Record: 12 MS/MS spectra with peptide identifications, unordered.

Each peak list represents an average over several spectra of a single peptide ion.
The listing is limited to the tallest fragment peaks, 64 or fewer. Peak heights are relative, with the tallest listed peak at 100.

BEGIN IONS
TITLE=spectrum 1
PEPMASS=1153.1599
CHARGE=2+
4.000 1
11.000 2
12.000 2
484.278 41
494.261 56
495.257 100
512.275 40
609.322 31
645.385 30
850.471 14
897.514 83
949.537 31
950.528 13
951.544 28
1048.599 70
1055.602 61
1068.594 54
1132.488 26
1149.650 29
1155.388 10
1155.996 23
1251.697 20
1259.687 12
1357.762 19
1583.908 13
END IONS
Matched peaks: b6-NH3 495.257, y18++ 897.514, b12 1048.599, y10 1055.602, b6-H2O 494.261, a6 484.278, b6 512.275, b11 949.537, b7 609.322, y6 645.385, b13 1149.650, b10 850.471, b11 isotope 950.528, y16 1583.908
Call: GIGNGLPLGAVVTTPEIASVLAQK (confidence 0.90)
Modified residues: none
Chemical formula: C103H177N27O32
Calculated mass: 2304.3053 Da

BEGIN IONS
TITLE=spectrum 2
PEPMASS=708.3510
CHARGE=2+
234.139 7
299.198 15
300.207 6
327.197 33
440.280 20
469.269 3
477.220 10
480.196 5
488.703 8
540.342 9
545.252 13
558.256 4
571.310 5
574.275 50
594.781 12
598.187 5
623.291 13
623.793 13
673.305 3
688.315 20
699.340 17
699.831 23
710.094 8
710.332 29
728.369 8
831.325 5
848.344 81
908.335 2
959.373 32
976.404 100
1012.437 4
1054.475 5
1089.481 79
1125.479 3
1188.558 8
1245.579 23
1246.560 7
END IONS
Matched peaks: y8 976.404, y7 848.344, y9 1089.481, y5 574.275, b4 327.197, y8-NH3 959.373, prec-NH3++ 699.831, y11 1245.579, y6 688.315, b5 440.280, prec-H2O++ 699.340, a4 299.198, y11++ isotope 623.793, y9++ 545.252, y11++ 623.291, y10++ 594.781, y4 477.220, y10 1188.558, y8++ 488.703, b7 728.369, y2 234.139, a4 isotope 300.207, y8-NH3++ 480.196, b10 1054.475, y7-NH3 831.325
Call: GIGVIQC(cam)NPDQSK (confidence 0.99)
Modified residues: carbamidomethylation on C7
Chemical formula: C58H98N18O21S
Calculated mass: 1414.6875 Da

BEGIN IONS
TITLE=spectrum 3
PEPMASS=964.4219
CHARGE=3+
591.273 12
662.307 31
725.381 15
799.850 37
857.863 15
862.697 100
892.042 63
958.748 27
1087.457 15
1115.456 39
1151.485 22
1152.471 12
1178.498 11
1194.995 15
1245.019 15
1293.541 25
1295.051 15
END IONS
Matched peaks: y22+++ 862.697, y18++ 1115.456, y12++ 799.850, b7 662.307, prec-NH3+++ 958.748, b13 1293.541, y5 725.381, y21++ 1245.019, b6 591.273, b12 1178.498
Call: FASPTSAGADC(cam)IDPDC(cam)SWVEQWVHR (confidence 0.90)
Modified residues: carbamidomethylation on C11 and carbamidomethylation on C16
Chemical formula: C125H179N35O41S2
Calculated mass: 2890.2439 Da

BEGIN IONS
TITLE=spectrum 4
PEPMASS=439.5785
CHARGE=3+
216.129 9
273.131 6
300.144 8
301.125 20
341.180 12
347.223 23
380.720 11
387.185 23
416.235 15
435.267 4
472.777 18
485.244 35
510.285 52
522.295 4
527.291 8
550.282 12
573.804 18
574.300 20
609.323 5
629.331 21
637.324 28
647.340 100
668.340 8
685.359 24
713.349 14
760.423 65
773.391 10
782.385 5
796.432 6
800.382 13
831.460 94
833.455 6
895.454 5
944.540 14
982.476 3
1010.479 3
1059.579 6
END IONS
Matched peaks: y5 647.340, y7 831.460, y6 760.423, y4 510.285, AIHY internal 485.244, y3 347.223, SDLA internal 387.185, y5-H2O 629.331, y10++ isotope 574.300, HY internal 301.125, y8++ 472.777, y10++ 573.804, y7++ 416.235, y8 944.540, y6++ 380.720, y2-H2O 216.129, IHYL internal 527.291, y9 1059.579, HY-CO internal 273.131, LAIH internal 435.267
Call: GLSDLAIHYLSK (confidence 0.99)
Modified residues: none
Chemical formula: C60H97N15O18
Calculated mass: 1315.7136 Da

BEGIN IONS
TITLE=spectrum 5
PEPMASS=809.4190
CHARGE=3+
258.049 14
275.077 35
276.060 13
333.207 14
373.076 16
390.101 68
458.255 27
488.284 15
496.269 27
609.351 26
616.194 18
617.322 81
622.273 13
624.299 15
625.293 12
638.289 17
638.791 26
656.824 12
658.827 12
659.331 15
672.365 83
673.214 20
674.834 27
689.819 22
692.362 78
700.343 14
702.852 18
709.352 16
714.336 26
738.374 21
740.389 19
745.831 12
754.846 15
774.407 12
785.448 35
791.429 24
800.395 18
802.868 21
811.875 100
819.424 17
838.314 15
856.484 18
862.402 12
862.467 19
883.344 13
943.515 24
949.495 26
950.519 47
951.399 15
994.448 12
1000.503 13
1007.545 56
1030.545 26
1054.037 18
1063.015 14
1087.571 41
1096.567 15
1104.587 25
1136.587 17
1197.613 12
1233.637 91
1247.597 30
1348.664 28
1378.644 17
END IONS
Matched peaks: y6 692.362, y4 458.255, y9 949.495, y7 791.429, y8 862.467, y19++ 1054.037, y10 1096.567, y11 1197.613, y7-NH3 774.407, b12-H2O++ 656.824
Call: FTAPEMKPDIVTFSAVPHPDVK (confidence 0.90)
Modified residues: none
Chemical formula: C112H172N26O32S
Calculated mass: 2425.2352 Da

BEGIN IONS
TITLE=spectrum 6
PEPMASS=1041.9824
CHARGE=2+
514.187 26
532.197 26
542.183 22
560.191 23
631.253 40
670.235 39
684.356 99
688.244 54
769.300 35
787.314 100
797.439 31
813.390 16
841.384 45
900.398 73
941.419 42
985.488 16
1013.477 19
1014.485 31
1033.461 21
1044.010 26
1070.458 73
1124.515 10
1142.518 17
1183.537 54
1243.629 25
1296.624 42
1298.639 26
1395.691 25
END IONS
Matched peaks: b6 787.314, b7 900.398, y8 1070.458, y9 1183.537, b5 688.244, y10 1296.624, y7 941.419, b5-H2O 670.235, b6-H2O 769.300, a4 532.197, y11 1395.691, b4 560.191, b4-H2O 542.183, prec-NH3++ 1033.461, b8 1013.477, b9 1142.518, a8 985.488, b9-H2O 1124.515
Call: EEDWQVLLEMEEEYIK (confidence 0.90)
Modified residues: none
Chemical formula: C93H139N19O33S
Calculated mass: 2081.9503 Da

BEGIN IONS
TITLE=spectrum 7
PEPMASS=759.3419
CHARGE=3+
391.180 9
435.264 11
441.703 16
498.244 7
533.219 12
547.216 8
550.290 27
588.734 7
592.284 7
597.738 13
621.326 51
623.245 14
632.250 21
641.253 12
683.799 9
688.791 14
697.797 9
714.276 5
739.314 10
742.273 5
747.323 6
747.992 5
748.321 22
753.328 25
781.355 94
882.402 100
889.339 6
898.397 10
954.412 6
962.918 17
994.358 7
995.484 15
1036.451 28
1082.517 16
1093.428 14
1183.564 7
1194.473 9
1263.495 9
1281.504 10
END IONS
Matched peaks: y7 882.402, y6 781.355, y5 621.326, y17++ 1036.451, y4 550.290, prec-H2O+++ 753.328, b13++ 748.321, b11-H2O++ 632.250, y16++ 962.918, y7++ 441.703, y9 1082.517, y8 995.484, b9 1093.428, b12-H2O++ 688.791, b10++ 597.738, y3 435.264, y15++ 898.397, b11 1281.504, b13-H2O++ 739.314, y6++ 391.180, b11-H2O 1263.495, b12++ 697.797, b10 1194.473, b9++ 547.216, y10 1183.564, b10-H2O++ 588.734, y8++ 498.244, b8 994.358, y10++ 592.284, y16-NH3++ 954.412, a6 714.276, b6 742.273
Call: GFFEC(cam)THDVTSLTC(cam)ADFLR (confidence 0.99)
Modified residues: carbamidomethylation on C5 and carbamidomethylation on C14
Chemical formula: C99H146N26O32S2
Calculated mass: 2275.0038 Da
From protein: Catalase isozyme 3 (CAT3, P18123)

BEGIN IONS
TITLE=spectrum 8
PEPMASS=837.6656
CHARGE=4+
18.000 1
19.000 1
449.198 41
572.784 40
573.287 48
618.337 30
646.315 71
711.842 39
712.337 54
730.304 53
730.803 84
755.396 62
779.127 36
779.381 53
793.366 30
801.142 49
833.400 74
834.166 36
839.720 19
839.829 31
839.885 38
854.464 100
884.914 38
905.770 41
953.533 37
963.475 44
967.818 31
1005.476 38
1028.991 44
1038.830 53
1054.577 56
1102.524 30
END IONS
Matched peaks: y8 854.464, prec-NH3++++ 833.400, b11++ 646.315, y7 755.396, y10 1054.577, b12++ isotope 712.337, y28++++ isotope 779.381, b10++ isotope 573.287, y19++ 1028.991, y18++ 963.475, b4 449.198, b10++ 572.784, b12++ 711.842, y27+++ 1005.476, b16++ 884.914, y9 953.533, y28++++ 779.127, y6 618.337, y20++ 1102.524
Call: FSVN(deam)GKPIYHFMGTSTFSQYTVVHDVSVAK (confidence 0.90)
Modified residues: deamidation on N4
Chemical formula: C154H227N37O45S
Calculated mass: 3346.6332 Da
From protein: Alcohol dehydrogenase class-3 (FDH, P93629)

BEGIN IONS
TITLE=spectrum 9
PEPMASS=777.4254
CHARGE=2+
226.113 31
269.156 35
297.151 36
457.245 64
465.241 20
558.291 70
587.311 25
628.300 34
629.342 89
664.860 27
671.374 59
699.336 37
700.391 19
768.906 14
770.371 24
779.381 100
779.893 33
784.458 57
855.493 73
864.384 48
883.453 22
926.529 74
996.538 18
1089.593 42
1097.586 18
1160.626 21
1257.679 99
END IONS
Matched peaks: y12 1257.679, y12++ 629.342, y9 926.529, y8 855.493, y5 558.291, y4 457.245, y6 671.374, y7 784.458, y10 1089.593, b8 699.336, b4 297.151, a4 269.156, b7 628.300, b3 226.113, y13++ 664.860, PAYAAL internal 587.311, b9 770.371, b10 883.453, y11 1160.626, b6 465.241, b12 1097.586, b11 996.538, prec-NH3++ 768.906
Call: GPAAPAYAALLTPQGR (confidence 0.99)
Modified residues: none
Chemical formula: C70H112N20O20
Calculated mass: 1552.8362 Da

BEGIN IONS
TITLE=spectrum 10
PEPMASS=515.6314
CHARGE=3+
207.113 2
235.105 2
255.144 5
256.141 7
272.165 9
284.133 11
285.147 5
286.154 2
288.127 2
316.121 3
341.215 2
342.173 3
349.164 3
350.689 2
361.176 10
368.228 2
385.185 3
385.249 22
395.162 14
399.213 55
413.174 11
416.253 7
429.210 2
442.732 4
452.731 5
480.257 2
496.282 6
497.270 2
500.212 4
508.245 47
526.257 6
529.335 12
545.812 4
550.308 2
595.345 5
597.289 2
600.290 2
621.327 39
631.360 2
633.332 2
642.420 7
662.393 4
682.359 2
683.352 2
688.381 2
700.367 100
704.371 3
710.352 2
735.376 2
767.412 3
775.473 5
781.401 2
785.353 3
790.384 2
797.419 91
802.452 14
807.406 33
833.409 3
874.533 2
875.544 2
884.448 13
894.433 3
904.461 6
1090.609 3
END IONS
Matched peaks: y7 775.473, y11++ 595.345, b3 285.147, y6 662.393, y10++ 545.812, y10 1090.609, y8 isotope 875.544, y3 341.215, y8 874.533, b3 isotope 286.154
Call: GLNAVSEVLLAHPPK (confidence 0.90)
Modified residues: none
Chemical formula: C70H117N19O20
Calculated mass: 1543.8722 Da

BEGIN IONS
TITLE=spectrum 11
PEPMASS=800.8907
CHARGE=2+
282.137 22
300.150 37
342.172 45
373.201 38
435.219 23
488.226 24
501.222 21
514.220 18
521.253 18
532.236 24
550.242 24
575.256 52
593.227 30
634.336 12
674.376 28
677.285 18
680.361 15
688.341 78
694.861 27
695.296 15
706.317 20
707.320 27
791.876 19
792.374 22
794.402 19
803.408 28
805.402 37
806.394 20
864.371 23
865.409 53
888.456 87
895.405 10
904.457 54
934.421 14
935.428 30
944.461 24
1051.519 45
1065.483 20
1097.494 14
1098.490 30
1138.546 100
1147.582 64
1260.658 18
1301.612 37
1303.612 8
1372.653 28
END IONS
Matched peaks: y10 1138.546, y8 888.456, y6 688.341, y5 575.256, y9 1051.519, y3 373.201, b3 300.150, y11 1301.612, y12 1372.653, b5 550.242, b5-H2O 532.236, y4 488.226, b3-H2O 282.137, prec-NH3++ 792.374, prec-H2O++ 791.876, b6-H2O 695.296, b8-H2O 895.405
Call: EVAYSYSILSDPEK (confidence 0.99)
Modified residues: none
Chemical formula: C72H109N15O26
Calculated mass: 1599.7668 Da

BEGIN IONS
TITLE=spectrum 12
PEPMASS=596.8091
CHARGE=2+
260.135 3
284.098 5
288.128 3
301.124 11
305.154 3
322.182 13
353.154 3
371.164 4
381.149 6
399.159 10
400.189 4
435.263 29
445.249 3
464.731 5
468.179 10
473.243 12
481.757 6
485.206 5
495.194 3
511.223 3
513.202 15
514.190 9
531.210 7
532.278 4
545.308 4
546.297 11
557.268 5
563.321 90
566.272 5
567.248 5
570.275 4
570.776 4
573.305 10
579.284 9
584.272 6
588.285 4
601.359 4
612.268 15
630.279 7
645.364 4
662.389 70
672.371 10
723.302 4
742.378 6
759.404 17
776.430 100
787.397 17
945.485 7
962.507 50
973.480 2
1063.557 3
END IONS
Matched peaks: y6 776.430, y4 563.321, y5 662.389, y7 962.507, y3 435.263, y6-NH3 759.404, b5-H2O 612.268, b4-H2O 513.202, y2 322.182, y7-NH3++ 473.243, y4-NH3 546.297, WN internal 301.124, b3-H2O 399.159, b4-NH3 514.190, b4 531.210, y7-NH3 945.485, b5 630.279, y7++ 481.757, y4-H2O 545.308, WNV internal 400.189, y5-NH3 645.364, prec-NH3++ 588.285, y8++ 532.278, TW internal 288.128, y8 1063.557, TW-CO internal 260.135, y2-NH3 305.154
Call: ETWNVQLFR (confidence 0.99)
Modified residues: none
Chemical formula: C55H81N15O15
Calculated mass: 1191.6037 Da
From protein: Phospholipase D alpha 1 (PLD1, Q43270)

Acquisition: The sample was sourced from Zea mays. The method of fragmentation was CID.